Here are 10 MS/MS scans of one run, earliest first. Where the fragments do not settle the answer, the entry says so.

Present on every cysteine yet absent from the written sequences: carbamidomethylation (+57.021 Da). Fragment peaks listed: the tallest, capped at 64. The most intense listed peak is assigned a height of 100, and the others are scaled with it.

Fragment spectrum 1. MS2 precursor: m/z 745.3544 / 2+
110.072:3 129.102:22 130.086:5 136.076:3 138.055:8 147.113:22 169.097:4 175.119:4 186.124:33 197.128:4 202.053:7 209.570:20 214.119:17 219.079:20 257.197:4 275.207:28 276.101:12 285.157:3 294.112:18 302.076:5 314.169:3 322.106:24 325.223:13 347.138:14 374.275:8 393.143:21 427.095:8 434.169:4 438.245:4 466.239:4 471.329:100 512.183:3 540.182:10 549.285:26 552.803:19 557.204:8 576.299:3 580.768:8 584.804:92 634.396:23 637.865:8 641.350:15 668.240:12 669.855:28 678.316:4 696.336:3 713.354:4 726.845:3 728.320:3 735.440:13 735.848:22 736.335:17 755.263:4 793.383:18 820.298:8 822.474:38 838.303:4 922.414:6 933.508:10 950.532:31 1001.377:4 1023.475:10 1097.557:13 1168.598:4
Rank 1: GTLGHTEPGTFSER picked at isotope +1, probability 60%
Fragment annotation: y_1 175.119; y_8 922.414; y_9 1023.475; y_10++ 580.768; b_5 466.239; b_7 696.336; b_8 793.383; b_6-H2O 549.285; b_7-H2O 678.316; a_5 438.245; p-H2O++ 735.848; p-NH3++ 736.335; immonium H 110.072

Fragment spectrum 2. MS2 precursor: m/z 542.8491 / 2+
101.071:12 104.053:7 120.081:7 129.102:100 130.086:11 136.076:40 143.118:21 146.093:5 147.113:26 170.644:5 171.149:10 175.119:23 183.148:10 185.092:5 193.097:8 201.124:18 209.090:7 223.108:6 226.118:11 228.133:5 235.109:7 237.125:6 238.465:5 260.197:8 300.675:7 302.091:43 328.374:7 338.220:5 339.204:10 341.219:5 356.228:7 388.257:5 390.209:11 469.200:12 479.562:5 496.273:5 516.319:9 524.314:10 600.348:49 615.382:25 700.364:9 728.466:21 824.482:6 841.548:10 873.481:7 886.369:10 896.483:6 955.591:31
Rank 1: KNLIVQQIK picked at isotope +1, probability 99%
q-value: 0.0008
Organism: Liquorilactobacillus hordei
Fragment annotation: y_1 147.113; y_2 260.197; y_3 388.257; y_4 516.319; y_5 615.382; y_6 728.466; y_7 841.548; y_8 955.591; b_3 356.228; y_1-H2O 129.102; y_1-NH3 130.086; b_2-NH3 226.118; b_3-H2O 338.220; b_3-NH3 339.204; int. NLI 341.219; immonium Q 101.071

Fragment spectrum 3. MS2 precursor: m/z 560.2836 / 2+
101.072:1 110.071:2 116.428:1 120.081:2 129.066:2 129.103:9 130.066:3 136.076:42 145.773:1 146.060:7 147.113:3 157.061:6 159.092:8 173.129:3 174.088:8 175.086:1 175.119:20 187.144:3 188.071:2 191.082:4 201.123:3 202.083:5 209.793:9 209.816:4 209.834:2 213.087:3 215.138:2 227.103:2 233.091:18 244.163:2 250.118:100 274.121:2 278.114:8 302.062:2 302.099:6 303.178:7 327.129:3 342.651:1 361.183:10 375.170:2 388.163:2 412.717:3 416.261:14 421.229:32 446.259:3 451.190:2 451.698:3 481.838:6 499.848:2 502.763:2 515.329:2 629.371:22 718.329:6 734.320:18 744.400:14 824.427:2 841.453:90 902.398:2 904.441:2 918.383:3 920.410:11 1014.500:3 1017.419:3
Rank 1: NYPDNVLQR picked at isotope +1, probability 99%
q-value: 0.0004
Fragment annotation: y_1 175.119; y_2 303.178; y_3 416.261; y_4 515.329; y_5 629.371; y_6 744.400; y_7 841.453; y_7++ 421.229; y_8++ 502.763; b_2 278.114; b_3 375.170; y_7-NH3 824.427; y_7-NH3++ 412.717; a_2 250.118; int. PD 213.087; int. PDN 327.129; immonium Q 101.072; immonium Y 136.076

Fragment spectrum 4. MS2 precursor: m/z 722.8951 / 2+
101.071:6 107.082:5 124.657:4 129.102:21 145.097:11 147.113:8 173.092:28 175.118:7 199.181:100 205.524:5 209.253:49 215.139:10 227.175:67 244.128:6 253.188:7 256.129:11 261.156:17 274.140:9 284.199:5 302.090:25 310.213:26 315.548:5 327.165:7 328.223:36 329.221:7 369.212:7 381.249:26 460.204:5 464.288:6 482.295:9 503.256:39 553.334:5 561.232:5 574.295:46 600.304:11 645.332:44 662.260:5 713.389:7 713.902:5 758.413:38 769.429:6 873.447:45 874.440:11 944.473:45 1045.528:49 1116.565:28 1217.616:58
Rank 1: LLTATADLAANQNK picked at isotope +1, probability 99%
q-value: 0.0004
Organism: Liquorilactobacillus hordei
Fragment annotation: y_1 147.113; y_2 261.156; y_4 503.256; y_5 574.295; y_6 645.332; y_7 758.413; y_8 873.447; y_9 944.473; y_10 1045.528; y_11 1116.565; y_12 1217.616; b_2 227.175; b_3 328.223; y_1-H2O 129.102; y_2-NH3 244.128; y_12-H2O++ 600.304; b_3-H2O 310.213; b_4-H2O 381.249; b_5-H2O 482.295; b_6-H2O 553.334; a_2 199.181; p-H2O++ 713.389; int. TA-CO 145.097; int. TA 173.092; int. LT 215.139; int. TAT-H2O 256.129; int. TAT 274.140; immonium Q 101.071

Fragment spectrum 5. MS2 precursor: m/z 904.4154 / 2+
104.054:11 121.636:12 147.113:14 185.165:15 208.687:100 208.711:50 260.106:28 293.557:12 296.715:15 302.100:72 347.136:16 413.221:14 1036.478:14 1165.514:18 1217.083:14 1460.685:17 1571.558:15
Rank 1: MQSPVVEQLSEEMGDK picked at isotope +1, probability 90%
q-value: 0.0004
Organism: Liquorilactobacillus hordei
Fragment annotation: y_1 147.113; y_9 1036.478; y_10 1165.514; y_13 1460.685; b_2 260.106; b_3 347.136; immonium M 104.054

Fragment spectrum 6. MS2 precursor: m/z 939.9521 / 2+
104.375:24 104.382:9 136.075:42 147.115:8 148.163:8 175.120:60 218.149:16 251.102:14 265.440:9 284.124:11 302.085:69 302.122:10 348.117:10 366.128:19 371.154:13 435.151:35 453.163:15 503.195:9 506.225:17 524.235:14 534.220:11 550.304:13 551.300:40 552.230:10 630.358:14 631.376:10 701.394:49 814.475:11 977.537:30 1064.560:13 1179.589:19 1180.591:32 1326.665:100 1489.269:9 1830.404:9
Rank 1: YSDSVFDSYIANAQVAK picked at isotope +1, probability 99%
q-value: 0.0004
Organism: Liquorilactobacillus hordei
Fragment annotation: y_1 147.115; y_2 218.149; y_6 630.358; y_7 701.394; y_8 814.475; y_9 977.537; y_10 1064.560; y_11 1179.589; y_12 1326.665; b_2 251.102; b_3 366.128; b_4 453.163; b_5 552.230; b_3-H2O 348.117; b_4-H2O 435.151; b_5-H2O 534.220; a_5 524.235; immonium Y 136.075; y_11 isotope 1180.591

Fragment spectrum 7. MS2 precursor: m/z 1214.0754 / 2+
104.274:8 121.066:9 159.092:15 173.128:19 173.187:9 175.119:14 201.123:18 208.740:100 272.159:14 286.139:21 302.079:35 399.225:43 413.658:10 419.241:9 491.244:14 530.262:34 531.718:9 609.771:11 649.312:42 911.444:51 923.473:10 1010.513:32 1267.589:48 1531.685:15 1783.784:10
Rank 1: DLGLMIGNETNPCVYVGTTNEK picked at isotope +2, probability 80% or DLGLMIGN[Deamidated]ETNPCVYVGTTNEK picked at isotope +1, probability 5%
Organism: Liquorilactobacillus hordei
Fragment annotation under the best match: y_4 491.244; y_6 649.312; y_8 911.444; y_9 1010.513; y_11 1267.589; b_3 286.139; b_4 399.225; b_5 530.262; a_2 201.123

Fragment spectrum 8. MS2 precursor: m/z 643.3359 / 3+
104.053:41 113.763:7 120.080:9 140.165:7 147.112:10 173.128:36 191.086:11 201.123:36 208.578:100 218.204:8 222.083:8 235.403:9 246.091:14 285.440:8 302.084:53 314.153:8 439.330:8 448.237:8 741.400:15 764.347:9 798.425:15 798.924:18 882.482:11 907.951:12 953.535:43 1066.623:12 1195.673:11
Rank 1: LSMNSAQEIAAHIIETAK picked at isotope +1, probability 85%
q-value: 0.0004
Organism: Liquorilactobacillus hordei
Fragment annotation: y_1 147.112; y_4 448.237; y_9 953.535; y_10 1066.623; y_11 1195.673; y_14++ 741.400; y_15++ 798.425; b_2 201.123; b_3-H2O 314.153; a_2 173.128; int. MN 246.091; immonium M 104.053; y_15++ isotope 798.924

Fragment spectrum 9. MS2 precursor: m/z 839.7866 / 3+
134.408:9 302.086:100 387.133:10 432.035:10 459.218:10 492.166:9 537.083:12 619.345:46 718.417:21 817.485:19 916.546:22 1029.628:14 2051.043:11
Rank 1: GATAASGGKPATMDTGLIVVVPDFIK picked at isotope +1, probability 60%
Fragment annotation: y_5 619.345; y_6 718.417; y_7 817.485; y_8 916.546; y_9 1029.628; b_6 459.218

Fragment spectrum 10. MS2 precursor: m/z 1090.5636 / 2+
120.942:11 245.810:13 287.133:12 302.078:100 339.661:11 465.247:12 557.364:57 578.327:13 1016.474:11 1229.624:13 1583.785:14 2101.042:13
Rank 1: GQTPVINQSMGNFTFPLLSK picked at isotope +1, probability 60%
Fragment annotation: y_5 557.364; y_14 1583.785; b_3 287.133; b_5-H2O 465.247; b_6-H2O 578.327

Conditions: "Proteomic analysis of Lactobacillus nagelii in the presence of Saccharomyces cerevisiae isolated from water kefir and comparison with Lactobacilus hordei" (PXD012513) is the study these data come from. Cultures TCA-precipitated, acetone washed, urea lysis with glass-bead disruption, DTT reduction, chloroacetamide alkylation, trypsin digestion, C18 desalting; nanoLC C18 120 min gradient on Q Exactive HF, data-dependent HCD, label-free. The sample: organism: Liquorilactobacillus hordei; strain: TMW 1.1822; material: whole culture cells; treatment: none (single culture); time: 10 hour; medium: water kefir medium. Digest: trypsin. Fragmentation by HCD; spectra measured on Q Exactive HF.